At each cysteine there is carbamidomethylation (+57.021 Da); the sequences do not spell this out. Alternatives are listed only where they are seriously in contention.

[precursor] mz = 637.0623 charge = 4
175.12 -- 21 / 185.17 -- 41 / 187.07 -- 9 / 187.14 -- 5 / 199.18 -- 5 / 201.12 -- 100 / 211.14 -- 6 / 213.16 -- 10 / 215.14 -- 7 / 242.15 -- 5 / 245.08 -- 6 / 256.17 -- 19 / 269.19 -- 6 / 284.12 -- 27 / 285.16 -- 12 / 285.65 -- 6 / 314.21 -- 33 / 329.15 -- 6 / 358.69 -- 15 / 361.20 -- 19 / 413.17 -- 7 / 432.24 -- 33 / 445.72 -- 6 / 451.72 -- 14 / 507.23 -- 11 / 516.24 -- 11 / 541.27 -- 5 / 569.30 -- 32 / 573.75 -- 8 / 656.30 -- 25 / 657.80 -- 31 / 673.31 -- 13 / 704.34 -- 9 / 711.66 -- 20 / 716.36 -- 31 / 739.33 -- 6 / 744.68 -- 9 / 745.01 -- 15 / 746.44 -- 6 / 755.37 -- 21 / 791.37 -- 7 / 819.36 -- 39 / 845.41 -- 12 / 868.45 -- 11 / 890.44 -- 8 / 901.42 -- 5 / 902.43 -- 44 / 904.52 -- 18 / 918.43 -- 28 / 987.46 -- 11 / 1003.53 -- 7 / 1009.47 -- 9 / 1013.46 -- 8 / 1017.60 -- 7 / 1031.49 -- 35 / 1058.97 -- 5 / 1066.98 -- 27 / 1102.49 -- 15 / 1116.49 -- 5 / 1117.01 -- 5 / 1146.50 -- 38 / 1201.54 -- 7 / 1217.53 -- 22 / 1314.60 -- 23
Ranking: {"SLLVN[Deamidated]GRPTEYPADEGEFHAWR": "95%"}
Mods: deamidation on N5 | Chemical formula: C114H165N31O36 | Bond coverage: 16 of 21 | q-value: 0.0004 | Protein match: Apolipophorins (Q9U943) | Protein positions: 2882-2903
Annotation: 175.12 (y1), 185.17 (int(LV-28)), 187.07 (int(AD)), 201.12 (b2), 213.16 (int(LV)), 245.08 (int(DE)), 284.12 (int(PAD)), 314.21 (b3), 358.69 (y5(2+)), 361.20 (y2), 413.17 (int(PADE)), 432.24 (y3), 451.72 (y7(2+)), 507.23 (y8-18(2+)), 516.24 (y8(2+)), 569.30 (y4), 573.75 (y9(2+)), 657.80 (y11(2+)), 673.31 (y17(3+)), 711.66 (y18(3+)), 716.36 (y5), 739.33 (y12(2+)), 744.68 (y19(3+)), 745.01 (y19(3+) 13C), 845.41 (y6), 902.43 (y7), 1009.47 (y17(2+)), 1013.46 (y8-18), 1066.98 (y18(2+)), 1146.50 (y9), 1217.53 (y10), 1314.60 (y11)

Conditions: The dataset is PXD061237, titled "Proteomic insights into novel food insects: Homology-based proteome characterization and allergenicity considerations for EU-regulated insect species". Conditions of this sample: material: dried whole insect powder. For digestion, trypsin was used. Measured on Q Exactive HF.